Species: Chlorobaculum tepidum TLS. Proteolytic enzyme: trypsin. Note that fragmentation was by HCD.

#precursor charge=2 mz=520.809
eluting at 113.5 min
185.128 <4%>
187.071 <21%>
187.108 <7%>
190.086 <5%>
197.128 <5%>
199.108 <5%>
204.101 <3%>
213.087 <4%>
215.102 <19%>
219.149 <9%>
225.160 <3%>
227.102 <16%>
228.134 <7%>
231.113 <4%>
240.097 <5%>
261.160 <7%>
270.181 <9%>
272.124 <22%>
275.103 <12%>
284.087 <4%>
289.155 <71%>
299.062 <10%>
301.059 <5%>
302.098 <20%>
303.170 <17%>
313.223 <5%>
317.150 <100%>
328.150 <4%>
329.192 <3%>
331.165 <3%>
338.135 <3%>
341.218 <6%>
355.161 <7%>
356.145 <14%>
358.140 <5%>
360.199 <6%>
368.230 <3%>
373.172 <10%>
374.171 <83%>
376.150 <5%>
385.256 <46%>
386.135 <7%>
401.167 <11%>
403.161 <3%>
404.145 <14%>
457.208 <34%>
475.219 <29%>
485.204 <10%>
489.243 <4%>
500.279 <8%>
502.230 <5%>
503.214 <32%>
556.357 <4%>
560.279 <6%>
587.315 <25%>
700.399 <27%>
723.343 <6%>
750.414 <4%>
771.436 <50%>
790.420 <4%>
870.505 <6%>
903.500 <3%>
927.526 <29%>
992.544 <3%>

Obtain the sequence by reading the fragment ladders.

The neutral mass is 1039.603 Da for the 2+ precursor at m/z 520.809.

Stepping through the y ions from the C-terminus, beginning from water plus a proton (19.018):
y? 385.256: +366.238 = an unassigned stretch
y? 500.279: +115.023 = D
y? 587.315: +87.036 = S
y? 700.399: +113.084 = L/I
y? 771.436: +71.037 = A
y? 870.505: +99.069 = V
y? 927.526: +57.021 = G
Interval from the last y ion to the full peptide (MH+): 113.08 = L/I

b series from the N-terminal end, starting value H+ (1.007):
b? 270.181: +269.174 = a gap, perhaps L/I + R
b? 341.218: +71.037 = A

That gives LGVALSD{366.238}; these steps do not settle the rest. Mass does not tell L from I, so L stands for either.

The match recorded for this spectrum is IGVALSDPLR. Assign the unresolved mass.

366.238 = PLR (calculated 366.238)
The peptide's calculated mass is 1039.603 Da.

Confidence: 99%
Assigned peaks:
385.256	y3
500.279	y4
587.315	y5
700.399	y6
771.436	y7
870.505	y8
927.526	y9
270.181	b3
341.218	b4
368.230	y3-NH3
313.223	a4
228.134	internal-GVA